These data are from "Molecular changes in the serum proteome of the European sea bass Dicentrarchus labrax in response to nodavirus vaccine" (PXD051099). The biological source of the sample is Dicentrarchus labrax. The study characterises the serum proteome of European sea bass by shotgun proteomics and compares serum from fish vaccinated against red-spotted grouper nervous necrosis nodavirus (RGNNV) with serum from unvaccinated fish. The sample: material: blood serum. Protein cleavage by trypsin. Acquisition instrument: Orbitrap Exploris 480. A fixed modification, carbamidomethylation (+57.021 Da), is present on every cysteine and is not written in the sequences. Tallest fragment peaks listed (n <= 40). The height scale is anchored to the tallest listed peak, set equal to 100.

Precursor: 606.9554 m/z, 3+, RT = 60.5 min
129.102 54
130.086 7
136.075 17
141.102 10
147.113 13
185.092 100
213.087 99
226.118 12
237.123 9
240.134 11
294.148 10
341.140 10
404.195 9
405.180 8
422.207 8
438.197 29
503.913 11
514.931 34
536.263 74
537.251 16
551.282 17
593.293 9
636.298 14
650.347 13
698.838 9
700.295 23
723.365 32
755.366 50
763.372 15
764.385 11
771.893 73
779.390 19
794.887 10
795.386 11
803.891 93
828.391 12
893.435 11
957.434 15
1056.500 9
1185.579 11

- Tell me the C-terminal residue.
  K (lysine).

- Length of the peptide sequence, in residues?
  Residue count: 15.

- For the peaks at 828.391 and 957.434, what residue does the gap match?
  The difference is 129.043, which corresponds to glutamate (E), residue mass 129.043.

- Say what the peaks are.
  147.113: y1
294.148: y2
422.207: y3
700.295: y5
828.391: y6
957.434: y7
1056.500: y8
755.366: y12^2+
503.913: y12^3+
803.891: y13^2+
536.263: y13^3+
213.087: b2
129.102: y1-18
130.086: y1-17
404.195: y3-18
405.180: y3-17
636.298: y5-64
893.435: y7-64
723.365: y12-64^2+
771.893: y13-64^2+
794.887: y13-18^2+
795.386: y13-17^2+
551.282: b10-18^2+
185.092: a2
226.118: int PQ
438.197: int DPPQ
650.347: int PPQDLV
136.075: Y immonium

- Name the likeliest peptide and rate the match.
  PDPPQDLVEKYDQM[Oxidation]K - 99%